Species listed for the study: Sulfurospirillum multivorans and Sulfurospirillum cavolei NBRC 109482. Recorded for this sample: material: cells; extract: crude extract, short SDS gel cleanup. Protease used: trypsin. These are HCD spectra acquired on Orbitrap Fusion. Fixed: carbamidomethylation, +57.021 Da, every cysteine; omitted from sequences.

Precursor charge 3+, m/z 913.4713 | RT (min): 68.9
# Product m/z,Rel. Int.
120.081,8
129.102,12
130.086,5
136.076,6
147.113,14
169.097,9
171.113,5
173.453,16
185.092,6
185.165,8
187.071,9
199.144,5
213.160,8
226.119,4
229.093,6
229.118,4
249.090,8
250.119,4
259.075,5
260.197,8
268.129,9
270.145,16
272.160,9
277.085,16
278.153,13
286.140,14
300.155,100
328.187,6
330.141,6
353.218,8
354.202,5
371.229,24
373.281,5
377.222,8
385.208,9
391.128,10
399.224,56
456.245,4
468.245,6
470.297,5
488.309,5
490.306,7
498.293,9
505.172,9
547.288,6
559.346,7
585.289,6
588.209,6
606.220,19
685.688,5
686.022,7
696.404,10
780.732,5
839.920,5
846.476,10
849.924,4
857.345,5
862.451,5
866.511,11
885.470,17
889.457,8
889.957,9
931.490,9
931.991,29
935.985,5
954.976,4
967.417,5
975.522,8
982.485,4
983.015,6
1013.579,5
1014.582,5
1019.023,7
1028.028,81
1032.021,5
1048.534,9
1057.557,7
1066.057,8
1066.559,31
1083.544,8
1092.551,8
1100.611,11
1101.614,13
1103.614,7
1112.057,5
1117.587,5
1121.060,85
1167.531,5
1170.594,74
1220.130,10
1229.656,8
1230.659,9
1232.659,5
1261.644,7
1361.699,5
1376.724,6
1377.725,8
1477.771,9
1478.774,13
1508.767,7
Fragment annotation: 147.113 is y1 +K | 278.153 is y2 +M | 377.222 is y3 +V | 490.306 is y4 +L | 846.476 is y8 | 975.522 is y9 +E | 1103.614 is y10 +K | 1232.659 is y11 +E | 1361.699 is y12 +E | 1508.767 is y13 +F | 862.451 is y15²⁺ +SK | 935.985 is y16²⁺ +F | 1028.028 is y18²⁺ +PS | 1092.551 is y19²⁺ +E | 1121.060 is y20²⁺ +G | 1170.594 is y21²⁺ +V | 1220.130 is y22²⁺ +V | 187.071 is b2 +AD | 300.155 is b3 +L | 399.224 is b4 +V | 498.293 is b5 +V | 129.102 is y1-H2O | 130.086 is y1-NH3 | 1019.023 is y18-H2O²⁺ | 1083.544 is y19-H2O²⁺ | 1112.057 is y20-H2O²⁺ | 272.160 is a3 | 371.229 is a4 | 470.297 is a5 | 171.113 is int. GL | 185.092 is int. PS | 185.165 is int. LV-CO | 199.144 is int. VV | 213.160 is int. LV | 229.118 is int. DL | 268.129 is int. VGE-H2O | 286.140 is int. VGE | 328.187 is int. DLV | 385.208 is int. VVGE | 547.288 is int. PSFSK | 120.081 is Imm-F
Matches:
#1 ADLVVGEPSFSKFEEKEGGLELVMK (prob. 99%)
PTMs: none; Calculated monoisotopic mass: 2737.3884 Da; Precursor mass error: +1.3 ppm; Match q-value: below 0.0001; Species: Sulfurospirillum multivorans; Neutral mass: 2737.392 Da
Probable second peptide in the scan: M[Oxidation]ENNTPATPSTVTFESFGLHADILK (3+, m/z 912.78): 260.197 is y2 | 277.085 is b2 | 373.281 is y3 | 391.128 is b3 | 488.309 is y4 | 505.172 is b4 | 559.346 is y5 | 606.220 is b5 | 696.404 is y6 | 866.511 is y8 | 1013.579 is y9 | 1100.611 is y10 | 1229.656 is y11 | 1376.724 is y12 | 1477.771 is y13